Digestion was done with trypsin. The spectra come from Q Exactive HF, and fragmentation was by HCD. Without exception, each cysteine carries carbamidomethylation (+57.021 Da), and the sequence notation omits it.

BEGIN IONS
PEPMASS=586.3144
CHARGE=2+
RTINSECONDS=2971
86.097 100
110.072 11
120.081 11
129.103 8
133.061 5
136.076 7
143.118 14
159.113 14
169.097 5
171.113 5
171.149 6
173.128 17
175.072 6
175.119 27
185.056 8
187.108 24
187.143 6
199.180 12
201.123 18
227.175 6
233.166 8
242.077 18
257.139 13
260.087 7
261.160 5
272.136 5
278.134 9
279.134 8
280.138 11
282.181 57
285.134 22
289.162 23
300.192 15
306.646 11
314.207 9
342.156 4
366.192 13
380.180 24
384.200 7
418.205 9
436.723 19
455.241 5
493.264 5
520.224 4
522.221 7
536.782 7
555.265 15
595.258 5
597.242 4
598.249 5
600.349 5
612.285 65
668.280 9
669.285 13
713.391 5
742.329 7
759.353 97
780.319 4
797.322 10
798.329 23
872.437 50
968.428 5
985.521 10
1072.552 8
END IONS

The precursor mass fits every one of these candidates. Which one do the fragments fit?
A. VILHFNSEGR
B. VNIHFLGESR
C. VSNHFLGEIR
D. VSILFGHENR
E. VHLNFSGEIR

It's D: VSILFGHENR. Tally of matched b and y ions: 3 for A, 3 for B, 6 for C, 16 for D and 3 for E.

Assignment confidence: secure, 99%
Ions assigned: 175.119 is y1 | 289.162 is y2 | 418.205 is y3 | 555.265 is y4 | 612.285 is y5 | 306.646 is y5^2 | 759.353 is y6 | 380.180 is y6^2 | 872.437 is y7 | 436.723 is y7^2 | 985.521 is y8 | 493.264 is y8^2 | 1072.552 is y9 | 536.782 is y9^2 | 187.108 is b2 | 300.192 is b3 | 272.136 is y2-NH3 | 595.258 is y5-NH3 | 742.329 is y6-NH3 | 169.097 is b2-H2O | 282.181 is b3-H2O | 159.113 is a2 | 173.128 is int. SI-CO | 199.180 is int. IL-CO | 201.123 is int. SI | 227.175 is int. IL | 233.166 is int. LF-CO | 261.160 is int. LF | 314.207 is int. SIL | 342.156 is int. FGH | 455.241 is int. LFGH | 86.097 is immonium L/I | 110.072 is immonium H | 120.081 is immonium F